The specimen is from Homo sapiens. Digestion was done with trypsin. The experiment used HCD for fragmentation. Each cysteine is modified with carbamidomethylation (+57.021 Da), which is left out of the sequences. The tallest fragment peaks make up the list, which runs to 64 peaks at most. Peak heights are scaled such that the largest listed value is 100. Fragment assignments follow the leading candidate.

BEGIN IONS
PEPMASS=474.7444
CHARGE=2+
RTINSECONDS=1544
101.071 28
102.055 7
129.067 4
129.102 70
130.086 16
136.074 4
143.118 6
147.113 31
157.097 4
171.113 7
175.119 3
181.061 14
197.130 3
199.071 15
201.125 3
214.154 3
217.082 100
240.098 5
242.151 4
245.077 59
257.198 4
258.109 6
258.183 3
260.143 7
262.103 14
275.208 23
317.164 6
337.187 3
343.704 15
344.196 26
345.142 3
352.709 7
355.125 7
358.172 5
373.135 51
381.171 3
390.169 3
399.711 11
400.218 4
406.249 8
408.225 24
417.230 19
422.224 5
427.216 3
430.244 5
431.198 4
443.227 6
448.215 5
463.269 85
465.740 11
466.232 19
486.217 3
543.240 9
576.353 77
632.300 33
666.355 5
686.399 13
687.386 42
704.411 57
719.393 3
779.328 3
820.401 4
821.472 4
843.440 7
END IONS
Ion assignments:
147.113 → y1 +K
275.208 → y2 +K
406.249 → y3 +M
463.269 → y4 +G
576.353 → y5 +L
704.411 → y6 +Q
352.709 → y6²⁺
417.230 → y7²⁺ +E
245.077 → b2 +DE
373.135 → b3 +Q
486.217 → b4 +L
543.240 → b5 +G
129.102 → y1-H2O
130.086 → y1-NH3
257.198 → y2-H2O
258.183 → y2-NH3
687.386 → y6-NH3
344.196 → y6-NH3²⁺
408.225 → y7-H2O²⁺
355.125 → b3-H2O
217.082 → a2
345.142 → a3
465.740 → parent-H2O²⁺
466.232 → parent-NH3²⁺
143.118 → int LG-CO
171.113 → int LG
214.154 → int QL-CO
240.098 → int EQ-H2O
242.151 → int QL
258.109 → int EQ
260.143 → int MK
317.164 → int GMK
101.071 → Imm-Q
102.055 → Imm-E
Rank 1: DEQLGMKK
Estimated probability: 0.99
Error: -0.4 ppm
Intensity explained: 80%
Backbone bonds with an ion: 7 of 7
Source protein: Involucrin (IVL, P07476)
Position in protein: 142-149
Taxon: Homo sapiens
Neutral mass: 947.474 Da
Residues the ladder does not order: none